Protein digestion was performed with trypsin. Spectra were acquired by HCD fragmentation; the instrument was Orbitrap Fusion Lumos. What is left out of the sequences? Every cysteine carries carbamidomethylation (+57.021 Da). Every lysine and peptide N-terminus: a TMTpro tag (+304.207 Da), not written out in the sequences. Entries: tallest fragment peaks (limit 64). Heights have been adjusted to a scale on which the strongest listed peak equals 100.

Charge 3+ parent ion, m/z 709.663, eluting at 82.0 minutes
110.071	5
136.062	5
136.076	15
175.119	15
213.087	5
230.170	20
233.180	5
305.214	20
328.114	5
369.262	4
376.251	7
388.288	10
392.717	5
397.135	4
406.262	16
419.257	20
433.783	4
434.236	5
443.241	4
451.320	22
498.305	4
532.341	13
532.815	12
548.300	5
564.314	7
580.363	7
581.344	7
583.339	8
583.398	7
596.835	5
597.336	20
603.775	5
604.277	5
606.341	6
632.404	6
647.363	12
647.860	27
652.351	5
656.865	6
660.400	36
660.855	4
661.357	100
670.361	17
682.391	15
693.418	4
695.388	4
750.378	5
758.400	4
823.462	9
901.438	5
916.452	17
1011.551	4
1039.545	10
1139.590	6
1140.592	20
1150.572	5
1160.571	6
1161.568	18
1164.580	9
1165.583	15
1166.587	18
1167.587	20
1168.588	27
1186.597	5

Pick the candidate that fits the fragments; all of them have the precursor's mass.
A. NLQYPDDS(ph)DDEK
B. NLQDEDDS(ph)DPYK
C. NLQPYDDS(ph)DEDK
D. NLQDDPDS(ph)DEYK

Selected: A, NLQYPDDS(ph)DDEK.

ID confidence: 0.99
Interpreted peaks:
ion	m/z
b3	660.400
y1	451.320
b1	419.257
whole tag	305.214
imm Y	136.076
b2	532.341
b4	823.462
y2	580.363
a3	632.404
y8-H3PO4^2 isotope	604.277
b7	1150.572
y8-H3PO4^2	603.775
y3	695.388